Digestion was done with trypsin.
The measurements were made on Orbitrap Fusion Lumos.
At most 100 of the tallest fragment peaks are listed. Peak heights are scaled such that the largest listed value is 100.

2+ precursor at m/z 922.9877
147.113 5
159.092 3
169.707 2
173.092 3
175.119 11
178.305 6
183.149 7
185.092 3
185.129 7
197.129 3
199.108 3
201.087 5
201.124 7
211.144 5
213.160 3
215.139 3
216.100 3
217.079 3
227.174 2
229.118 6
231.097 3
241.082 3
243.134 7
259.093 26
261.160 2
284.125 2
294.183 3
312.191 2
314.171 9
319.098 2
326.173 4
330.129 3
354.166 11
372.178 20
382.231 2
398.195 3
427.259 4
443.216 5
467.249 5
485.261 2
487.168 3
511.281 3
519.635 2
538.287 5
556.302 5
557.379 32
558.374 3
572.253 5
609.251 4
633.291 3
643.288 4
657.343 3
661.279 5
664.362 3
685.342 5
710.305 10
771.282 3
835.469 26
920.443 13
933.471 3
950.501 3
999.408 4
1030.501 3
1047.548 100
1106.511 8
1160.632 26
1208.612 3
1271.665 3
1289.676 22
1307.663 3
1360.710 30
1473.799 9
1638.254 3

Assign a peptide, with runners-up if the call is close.
EELLAEIPN(deam)YDGLIVR, 0.99

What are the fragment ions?
173.092 int. AE-CO; 175.119 y1; 183.149 int. IP-CO; 185.129 int. LA; 201.087 int. AE; 211.144 int. IP; 213.160 int. IV; 215.139 int. EL-CO; 227.174 int. LL; 231.097 a2; 241.082 b2-H2O; 243.134 int. EL; 259.093 b2; 314.171 int. LAE; 326.173 int. IPN(deam); 354.166 b3-H2O; 372.178 b3; 427.259 int. ELLA; 467.249 b4-H2O; 485.261 b4; 538.287 b5-H2O; 556.302 b5; 557.379 y5; 657.343 a6; 685.342 b6; 835.469 y7; 933.471 y8-NH3; 950.501 y8; 1047.548 y9; 1160.632 y10; 1271.665 y11-H2O; 1289.676 y11; 1360.710 y12; 1473.799 y13

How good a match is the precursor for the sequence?
We calculate m/z 922.9856, so the error is +2.2 ppm.

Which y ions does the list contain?
y1, y5, y7, y8, y9, y10, y11, y12 and y13.

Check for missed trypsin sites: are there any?
No missed sites.

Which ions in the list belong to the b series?
b2, b3, b4, b5 and b6.